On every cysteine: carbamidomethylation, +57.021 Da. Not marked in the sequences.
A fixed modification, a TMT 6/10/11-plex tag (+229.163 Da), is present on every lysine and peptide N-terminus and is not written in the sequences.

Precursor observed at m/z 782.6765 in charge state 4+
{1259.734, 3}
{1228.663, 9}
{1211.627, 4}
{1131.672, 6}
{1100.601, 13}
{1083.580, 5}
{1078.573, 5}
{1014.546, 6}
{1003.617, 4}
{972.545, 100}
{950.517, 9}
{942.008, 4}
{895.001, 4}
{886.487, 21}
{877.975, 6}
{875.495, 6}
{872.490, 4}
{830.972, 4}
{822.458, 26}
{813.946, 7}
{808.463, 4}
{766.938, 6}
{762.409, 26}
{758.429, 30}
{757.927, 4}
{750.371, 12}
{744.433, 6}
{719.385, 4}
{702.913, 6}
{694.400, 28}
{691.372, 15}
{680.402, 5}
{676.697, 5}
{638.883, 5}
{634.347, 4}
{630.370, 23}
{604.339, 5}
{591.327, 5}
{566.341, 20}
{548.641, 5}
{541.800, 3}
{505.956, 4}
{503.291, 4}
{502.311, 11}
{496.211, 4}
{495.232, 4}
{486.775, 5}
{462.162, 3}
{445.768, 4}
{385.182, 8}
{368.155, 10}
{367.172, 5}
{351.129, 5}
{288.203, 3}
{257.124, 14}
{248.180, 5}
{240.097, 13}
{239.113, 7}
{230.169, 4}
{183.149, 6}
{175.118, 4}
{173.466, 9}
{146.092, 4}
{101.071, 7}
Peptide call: KDSTIQQQQQQQQQPIASTAGSIR, almost certain
Molecular formula: C125[13C]8H225N39[15N]2O45
Calculated mass: 3126.6787 Da
Intensity explained: 74%
Bond coverage: 18 of 23
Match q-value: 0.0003
Protein match: Uncharacterized protein (CTHT_0043980, G0S8Z4)
Residues: 95-118
Observed mass: 3126.677 Da
Stretches of unproven order: K1-T4, A20-S22
Annotated peaks:
| m/z | ion |
|---|---|
| 972.545 | y10 |
| 758.429 | b9(2+) |
| 694.400 | b8(2+) |
| 822.458 | b10(2+) |
| 762.409 | y8 |
| 630.370 | b7(2+) |
| 886.487 | b11(2+) |
| 566.341 | b6(2+) |
| 691.372 | y7 |
| 257.124 | QQ internal |
| 1100.601 | y11 |
| 502.311 | b5(2+) |
| 950.517 | b12(2+) |
| 1228.663 | y12 |
| 385.182 | QQQ internal |
| 813.946 | b10-NH3(2+) |
| 101.071 | Q immonium |
| 1014.546 | b13(2+) |
| 1131.672 | b6 |
| 875.495 | y9 |
| 877.975 | b11-NH3(2+) |
| 1078.573 | b14(2+) |
| 486.775 | y10(2+) |
| 1083.580 | y11-NH3 |
| 604.339 | y6 |
| 1211.627 | y12-NH3 |
| 175.118 | y1 |
| 445.768 | b4(2+) |
| 230.169 | intact tag |
| 942.008 | b12-NH3(2+) |
| 503.291 | y5 |
| 1003.617 | b5 |
| 1259.734 | b7 |
| 541.800 | y11-H2O(2+) |
| 288.203 | y2 |

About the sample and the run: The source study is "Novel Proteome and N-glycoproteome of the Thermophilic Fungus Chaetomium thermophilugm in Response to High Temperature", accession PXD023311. The sample was prepared from Thermochaetoides thermophila. Experimental condition: strain: CGMCC 3.17990; material: mycelium; medium: CCM medium; time: 3 days growth; temperature: 30, 50 and 55 °C mixed in one TMT set; fraction: 12. For digestion, trypsin was used. The instrument in this experiment was Q Exactive Plus; ions were fragmented by HCD.